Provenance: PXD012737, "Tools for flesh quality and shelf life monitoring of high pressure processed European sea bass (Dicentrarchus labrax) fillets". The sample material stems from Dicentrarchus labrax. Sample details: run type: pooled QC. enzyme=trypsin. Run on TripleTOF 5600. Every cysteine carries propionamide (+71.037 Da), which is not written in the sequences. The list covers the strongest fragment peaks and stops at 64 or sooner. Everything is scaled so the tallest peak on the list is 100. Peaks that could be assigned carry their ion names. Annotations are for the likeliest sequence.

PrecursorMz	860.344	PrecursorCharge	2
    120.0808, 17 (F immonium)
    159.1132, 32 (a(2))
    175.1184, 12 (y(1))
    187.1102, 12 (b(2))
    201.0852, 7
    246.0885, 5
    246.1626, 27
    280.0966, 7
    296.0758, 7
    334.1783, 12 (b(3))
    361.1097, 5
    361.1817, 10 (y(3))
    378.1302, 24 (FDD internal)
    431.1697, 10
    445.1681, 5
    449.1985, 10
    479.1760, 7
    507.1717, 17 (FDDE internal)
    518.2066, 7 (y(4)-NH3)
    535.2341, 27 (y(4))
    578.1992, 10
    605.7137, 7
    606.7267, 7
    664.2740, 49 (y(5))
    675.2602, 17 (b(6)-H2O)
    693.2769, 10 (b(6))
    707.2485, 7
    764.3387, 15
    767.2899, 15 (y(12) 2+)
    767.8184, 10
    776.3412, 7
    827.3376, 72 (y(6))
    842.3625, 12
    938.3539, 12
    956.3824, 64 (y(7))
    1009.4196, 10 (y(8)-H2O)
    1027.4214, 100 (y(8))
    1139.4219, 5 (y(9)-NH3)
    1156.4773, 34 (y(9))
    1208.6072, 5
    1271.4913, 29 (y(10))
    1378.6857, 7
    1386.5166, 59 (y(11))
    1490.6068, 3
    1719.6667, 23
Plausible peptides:
1. SVFDDEAEYECDAR [99%]
Explained intensity: 75%
Protein: Titin (A0A8P4FY84)
Residues: 5166-5179
Organism: Dicentrarchus labrax
Observed mass: 1718.673 Da